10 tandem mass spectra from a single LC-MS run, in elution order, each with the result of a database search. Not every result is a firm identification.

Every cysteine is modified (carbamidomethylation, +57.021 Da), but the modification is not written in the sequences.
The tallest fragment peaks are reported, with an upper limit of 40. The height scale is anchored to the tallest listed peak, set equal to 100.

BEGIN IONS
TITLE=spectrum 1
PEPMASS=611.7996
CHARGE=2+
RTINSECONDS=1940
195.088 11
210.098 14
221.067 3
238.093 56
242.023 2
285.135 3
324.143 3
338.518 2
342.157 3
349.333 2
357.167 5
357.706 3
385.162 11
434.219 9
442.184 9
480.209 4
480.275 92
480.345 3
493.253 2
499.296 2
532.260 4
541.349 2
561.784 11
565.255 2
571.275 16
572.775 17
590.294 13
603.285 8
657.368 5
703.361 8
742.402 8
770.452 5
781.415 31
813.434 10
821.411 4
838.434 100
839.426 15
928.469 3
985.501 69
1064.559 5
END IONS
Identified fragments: [(210.098, "a2+"), (238.093, "b2+"), (285.135, "HF internal"), (342.157, "HFG internal"), (357.167, "a3+"), (385.162, "b3+"), (434.219, "y3+"), (442.184, "b4+"), (493.253, "y8++"), (561.784, "y9++"), (571.275, "y4+"), (603.285, "precursor-NH3++"), (781.415, "y6+"), (821.411, "y7-NH3+"), (838.434, "y7+"), (985.501, "y8+")]
Best hit: [Carbamyl]-GHFGPIHCVR [almost certain, 99%]
Chemical formula: C53H79N19O13S
Calculated monoisotopic mass: 1221.5825 Da
Precursor mass error: +1.7 ppm
Cleavages seen: 6 of 9
Protein match: Serine-threonine kinase receptor-associated protein (STRAP, Q9Y3F4)
Residues: 263-272
Order taken from the database: P5-I6, C8-R10

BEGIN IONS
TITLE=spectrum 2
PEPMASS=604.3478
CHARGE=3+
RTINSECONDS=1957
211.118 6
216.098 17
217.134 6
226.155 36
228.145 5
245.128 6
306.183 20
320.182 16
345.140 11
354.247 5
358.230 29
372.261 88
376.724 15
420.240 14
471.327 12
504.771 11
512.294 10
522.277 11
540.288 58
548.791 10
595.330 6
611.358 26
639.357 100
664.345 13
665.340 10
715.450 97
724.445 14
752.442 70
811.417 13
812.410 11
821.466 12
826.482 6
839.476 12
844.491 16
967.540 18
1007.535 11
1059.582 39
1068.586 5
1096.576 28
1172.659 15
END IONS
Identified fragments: [(211.118, "b2-NH3+"), (216.098, "NT internal"), (217.134, "PF-CO internal"), (226.155, "PK internal"), (228.145, "b2+"), (245.128, "PF internal"), (320.182, "b6++"), (345.140, "SQE internal"), (354.247, "y3-H2O+"), (358.230, "y6++"), (372.261, "y3+"), (376.724, "b7++"), (420.240, "b8++"), (471.327, "y4+"), (512.294, "a5+"), (522.277, "b5-H2O+"), (540.288, "b5+"), (548.791, "b10++"), (611.358, "a6+"), (639.357, "b6+"), (715.450, "y6+"), (724.445, "a7+"), (752.442, "b7+"), (821.466, "b8-H2O+"), (826.482, "y7-H2O+"), (839.476, "b8+"), (844.491, "y7+"), (967.540, "b9+"), (1059.582, "y9+"), (1068.586, "a10+"), (1096.576, "b10+"), (1172.659, "y10+")]
Best hit: ARPNTVISQEPFVPKK [almost certain, 99%]
Chemical formula: C82H135N23O23
Calculated monoisotopic mass: 1810.0101 Da
Precursor mass error: +6.3 ppm
Cleavages seen: 9 of 15
Protein match: Targeting protein for Xklp2 (TPX2, Q9ULW0)
Residues: 627-642
Order taken from the database: A1-R2, P3-T5, P11-F12, P14-K16

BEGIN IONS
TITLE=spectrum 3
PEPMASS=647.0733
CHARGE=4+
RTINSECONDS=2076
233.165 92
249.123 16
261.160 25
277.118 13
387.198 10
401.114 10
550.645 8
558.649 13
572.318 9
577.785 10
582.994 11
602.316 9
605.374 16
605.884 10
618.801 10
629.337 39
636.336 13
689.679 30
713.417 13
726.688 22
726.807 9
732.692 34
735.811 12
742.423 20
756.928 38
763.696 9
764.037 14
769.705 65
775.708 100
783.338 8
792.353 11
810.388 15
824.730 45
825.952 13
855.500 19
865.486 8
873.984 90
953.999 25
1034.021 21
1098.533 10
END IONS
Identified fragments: [(233.165, "a2+"), (249.123, "FQ[Deamidated]-CO internal"), (261.160, "b2+"), (277.118, "FQ[Deamidated] internal"), (387.198, "y3+"), (550.645, "y15+++"), (572.318, "y5+"), (582.994, "y16+++"), (605.374, "y11++"), (618.801, "y21++++"), (629.337, "y6+"), (636.336, "y17+++"), (689.679, "y18+++"), (713.417, "y13++"), (732.692, "y19+++"), (742.423, "y7+"), (756.928, "y14++"), (775.708, "y20+++"), (824.730, "y21+++"), (855.500, "y8+"), (873.984, "y16++"), (953.999, "y17++"), (1034.021, "y18++"), (1098.533, "y19++")]
Best hit: LFQ[Deamidated]ECCPHSTDRVVLIGGKPDR [more likely than not, 75%]; alternatively LFQECCPHSTDRVVLIGGKPDR isolated at M+1 [less likely, 25%]
Protein match: Heterogeneous nuclear ribonucleoprotein K (HNRNPK, P61978)
Residues: 180-201

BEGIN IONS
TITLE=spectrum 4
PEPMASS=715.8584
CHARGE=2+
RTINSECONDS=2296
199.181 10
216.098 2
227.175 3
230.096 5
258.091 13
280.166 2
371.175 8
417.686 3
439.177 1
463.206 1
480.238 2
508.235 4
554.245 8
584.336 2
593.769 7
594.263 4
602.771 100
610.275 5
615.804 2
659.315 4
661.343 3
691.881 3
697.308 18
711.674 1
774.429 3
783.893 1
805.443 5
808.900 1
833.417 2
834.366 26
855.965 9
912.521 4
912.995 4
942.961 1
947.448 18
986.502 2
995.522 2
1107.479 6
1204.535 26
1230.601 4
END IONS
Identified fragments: [(199.181, "a2+"), (227.175, "b2+"), (230.096, "PC-CO internal"), (258.091, "PC internal"), (371.175, "LPC internal"), (417.686, "y6++"), (463.206, "y3+"), (508.235, "PCLH internal"), (554.245, "y8++"), (593.769, "y9-H2O++"), (594.263, "y9-NH3++"), (602.771, "y9++"), (610.275, "y4+"), (659.315, "y10++"), (697.308, "y5+"), (834.366, "y6+"), (947.448, "y7+"), (1107.479, "y8+"), (1204.535, "y9+")]
Best hit: LLPCLHSFCQR [almost certain, 99%]
Chemical formula: C62H99N19O16S2
Calculated monoisotopic mass: 1429.6959 Da
Precursor mass error: +4.5 ppm
Cleavages seen: 8 of 10
Protein match: Transcription intermediary factor 1-alpha (TRIM24, O15164)
Residues: 70-80
Order taken from the database: C9-R11

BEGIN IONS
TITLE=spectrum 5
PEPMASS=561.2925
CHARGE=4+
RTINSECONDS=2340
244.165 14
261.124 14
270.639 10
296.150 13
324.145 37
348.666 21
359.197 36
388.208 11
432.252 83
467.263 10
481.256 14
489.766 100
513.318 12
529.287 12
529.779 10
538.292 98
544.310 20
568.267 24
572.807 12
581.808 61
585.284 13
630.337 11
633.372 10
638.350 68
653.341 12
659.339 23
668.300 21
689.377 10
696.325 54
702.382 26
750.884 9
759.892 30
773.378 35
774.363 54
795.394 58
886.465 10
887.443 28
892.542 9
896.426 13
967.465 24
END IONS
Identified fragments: [(359.197, "y9+++"), (388.208, "y10+++"), (432.252, "y7++"), (467.263, "b5+"), (481.256, "y8-NH3++"), (489.766, "y8++"), (513.318, "y4+"), (529.779, "y9-NH3++"), (538.292, "y9++"), (572.807, "y10-H2O++"), (581.808, "y10++"), (638.350, "y11++"), (653.341, "b6+"), (702.382, "y13++"), (750.884, "y14-H2O++"), (759.892, "y14++"), (896.426, "b9+"), (967.465, "b10+")]
Best hit: GPIAQWADGAISPN[Deamidated]GHRPQLR [almost certain, 99%]
Chemical formula: C98H152N32O29
Calculated monoisotopic mass: 2241.1403 Da
Precursor mass error: +0.3 ppm
Cleavages seen: 11 of 20
Order taken from the database: G1-Q5, G15-R17, P18-R21

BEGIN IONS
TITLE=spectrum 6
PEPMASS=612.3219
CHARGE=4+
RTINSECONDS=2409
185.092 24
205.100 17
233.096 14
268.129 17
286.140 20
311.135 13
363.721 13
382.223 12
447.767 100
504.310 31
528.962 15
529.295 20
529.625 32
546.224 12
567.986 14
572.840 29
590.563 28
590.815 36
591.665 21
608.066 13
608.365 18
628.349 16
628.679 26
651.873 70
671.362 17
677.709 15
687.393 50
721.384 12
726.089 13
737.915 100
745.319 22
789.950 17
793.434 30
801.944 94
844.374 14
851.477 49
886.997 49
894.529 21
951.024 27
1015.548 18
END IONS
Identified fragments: [(185.092, "b2+"), (205.100, "TM-CO internal"), (233.096, "TM internal"), (268.129, "b3-H2O+"), (286.140, "b3+"), (363.721, "y7++"), (382.223, "y11+++"), (447.767, "y9++"), (504.310, "y10++"), (546.224, "b5+"), (567.986, "y17+++"), (572.840, "y11++"), (590.563, "y23++++"), (590.815, "y23++++ iso1"), (591.665, "y18+++"), (608.066, "precursor-NH3++++"), (608.365, "y12++"), (651.873, "y13++"), (687.393, "y14++"), (737.915, "y15++"), (745.319, "b7+"), (793.434, "y16-NH3++"), (801.944, "y16++"), (851.477, "y17++"), (886.997, "y18++"), (894.529, "y9+"), (951.024, "y19++"), (1015.548, "y20++")]
Best hit: SPTMEQAVQTASAHLPAPAAVGRR [almost certain, 99%]
Chemical formula: C103H172N34O33S
Calculated monoisotopic mass: 2445.2547 Da
Precursor mass error: +1.6 ppm
Cleavages seen: 16 of 23
Protein match: Protein LSM14 homolog A (LSM14A, Q8ND56)
Residues: 192-215
Order taken from the database: P16-A17, P18-R24

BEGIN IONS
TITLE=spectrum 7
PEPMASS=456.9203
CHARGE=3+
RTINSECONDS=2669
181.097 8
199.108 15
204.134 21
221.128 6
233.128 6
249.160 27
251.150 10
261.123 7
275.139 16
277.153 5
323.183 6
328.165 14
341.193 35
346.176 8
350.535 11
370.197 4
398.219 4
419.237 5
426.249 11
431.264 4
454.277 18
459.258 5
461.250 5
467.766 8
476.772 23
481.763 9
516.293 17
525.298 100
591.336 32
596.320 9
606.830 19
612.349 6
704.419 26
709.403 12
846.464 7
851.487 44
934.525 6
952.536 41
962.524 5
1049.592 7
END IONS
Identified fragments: [(181.097, "PT-H2O internal"), (199.108, "PT internal"), (204.134, "y2+"), (233.128, "YP-CO internal"), (251.150, "LH internal"), (261.123, "YP internal"), (323.183, "y3-H2O+"), (328.165, "PTF-H2O internal"), (341.193, "y3+"), (346.176, "PTF internal"), (350.535, "y9+++"), (398.219, "FLH internal"), (426.249, "y7++"), (454.277, "y4+"), (459.258, "PTFL internal"), (467.766, "y8-H2O++"), (476.772, "y8++"), (516.293, "y9-H2O++"), (525.298, "y9++"), (591.336, "y5+"), (596.320, "PTFLH internal"), (606.830, "y10++"), (704.419, "y6+"), (709.403, "PTFLHL internal"), (851.487, "y7+"), (934.525, "y8-H2O+"), (952.536, "y8+"), (1049.592, "y9+")]
Best hit: [Carbamyl]-IYPTFLHLHGK [almost certain, 99%]
Chemical formula: C66H97N17O15
Calculated monoisotopic mass: 1367.7350 Da
Precursor mass error: +3.0 ppm
Cleavages seen: 9 of 10
Protein match: FACT complex subunit SSRP1 (SSRP1, Q08945)
Residues: 218-228
Order taken from the database: G10-K11

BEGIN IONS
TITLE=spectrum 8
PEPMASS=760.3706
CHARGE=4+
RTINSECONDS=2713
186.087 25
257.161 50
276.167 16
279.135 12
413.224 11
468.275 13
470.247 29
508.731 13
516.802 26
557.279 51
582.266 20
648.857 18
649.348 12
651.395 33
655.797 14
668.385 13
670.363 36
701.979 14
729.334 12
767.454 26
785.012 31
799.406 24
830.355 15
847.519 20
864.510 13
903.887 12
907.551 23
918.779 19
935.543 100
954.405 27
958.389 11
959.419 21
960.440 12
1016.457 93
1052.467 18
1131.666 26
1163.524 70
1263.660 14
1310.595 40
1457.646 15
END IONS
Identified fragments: [(186.087, "b3+"), (276.167, "y2+"), (413.224, "y3+"), (468.275, "b11++"), (470.247, "y4+"), (508.731, "y9++"), (516.802, "b12++"), (557.279, "y5+"), (582.266, "y10++"), (655.797, "y11++"), (668.385, "b8+"), (670.363, "y6+"), (701.979, "y18+++"), (729.334, "y12++"), (767.454, "b9+"), (799.406, "y7+"), (864.510, "b10+"), (903.887, "y15++"), (907.551, "a11+"), (918.779, "y25+++"), (935.543, "b11+"), (954.405, "y16++"), (1016.457, "y9+"), (1052.467, "y18++"), (1131.666, "b13+"), (1163.524, "y10+"), (1310.595, "y11+")]
Best hit: AGGVGGLRVPAPVTM[Oxidation]DSFFFGCELSGHTR [almost certain, 99%]
Chemical formula: C133H204N38O40S2
Calculated monoisotopic mass: 3037.4538 Da
Precursor mass error: -0.2 ppm
Cleavages seen: 19 of 28
Protein match: Nucleoplasmin-3 (NPM3, O75607)
Residues: 20-48
Order taken from the database: A1-G3, G5-R8, M15-S17, G21-C22, T28-R29

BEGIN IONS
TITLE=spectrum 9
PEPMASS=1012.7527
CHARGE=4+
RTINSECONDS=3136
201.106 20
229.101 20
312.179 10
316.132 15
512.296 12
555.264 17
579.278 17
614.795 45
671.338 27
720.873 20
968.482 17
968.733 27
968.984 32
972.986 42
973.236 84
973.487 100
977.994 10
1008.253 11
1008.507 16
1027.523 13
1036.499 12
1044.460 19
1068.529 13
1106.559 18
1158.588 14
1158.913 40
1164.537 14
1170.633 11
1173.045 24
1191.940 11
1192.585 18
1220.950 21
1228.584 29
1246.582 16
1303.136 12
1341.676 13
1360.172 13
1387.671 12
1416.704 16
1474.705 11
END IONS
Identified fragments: [(555.264, "b6-H2O+"), (968.984, "y18-H2O++"), (973.236, "y36++++"), (973.487, "y36++++ iso1"), (977.994, "y18++"), (1008.253, "precursor-H2O++++"), (1008.507, "precursor-NH3++++"), (1027.523, "y19++"), (1106.559, "y30+++"), (1170.633, "y10+"), (1303.136, "y24++")]
Best hit: GTPMSVGTLEEIIDDN[Deamidated]HAIVSTSVGSEHYVSILSFVDK [about even, 45%]; alternatively GTPMSVGTLEEIIDDNHAIVSTSVGSEHYVSILSFVDK isolated at M+1 [less likely, 15%]

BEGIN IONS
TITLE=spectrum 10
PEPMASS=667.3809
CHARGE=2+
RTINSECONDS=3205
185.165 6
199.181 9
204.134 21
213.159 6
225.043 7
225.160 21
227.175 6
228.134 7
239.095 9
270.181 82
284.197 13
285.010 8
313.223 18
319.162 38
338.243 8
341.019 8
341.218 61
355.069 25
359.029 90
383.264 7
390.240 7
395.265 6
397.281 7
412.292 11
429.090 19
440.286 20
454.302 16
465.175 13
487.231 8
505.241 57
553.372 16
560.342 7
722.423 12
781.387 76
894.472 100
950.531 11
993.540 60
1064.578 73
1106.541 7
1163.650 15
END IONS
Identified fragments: [(185.165, "LV-CO internal"), (199.181, "LL-CO internal"), (204.134, "y2+"), (213.159, "LV internal"), (227.175, "LL internal"), (270.181, "b3+"), (284.197, "LVA internal"), (313.223, "a4+"), (319.162, "y3+"), (341.218, "b4+"), (383.264, "LVAV internal"), (390.240, "LLY internal"), (397.281, "AVLL internal"), (412.292, "a5+"), (440.286, "b5+"), (465.175, "YWD internal"), (487.231, "y4-H2O+"), (505.241, "y4+"), (553.372, "b6+"), (781.387, "y6+"), (894.472, "y7+"), (993.540, "y8+"), (1064.578, "y9+"), (1163.650, "y10+")]
Best hit: GLVAVLLYWDGK [almost certain, 99%]
Chemical formula: C65H100N14O16
Calculated monoisotopic mass: 1332.7442 Da
Precursor mass error: +2.3 ppm
Cleavages seen: 8 of 11
Protein match: Nuclear pore complex protein Nup205 (NUP205, Q92621)
Residues: 128-139
Order taken from the database: G1-L2, L7-Y8, G11-K12

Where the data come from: In terms of species, the sample is from Homo sapiens. A methods benchmark asking whether a fast online 2D SCX-RP UHPLC-MS/MS workflow can match or beat long-gradient 1D RP UHPLC-MS/MS for proteome coverage, given total analysis time and sample amount. A human cell lysate digest was analysed by 1D runs with gradients from 45 to 600 min in triplicate, and by 2D runs with short or long gradients over SCX salt-step fractions. Conditions of this sample: run type: fraction series; material: cell lysate tryptic digest; method: 2D SCX-RP UHPLC-MS/MS, short gradients; fraction: SCX 500 mM salt step. Cleavage enzyme: trypsin. Fragmentation | HCD.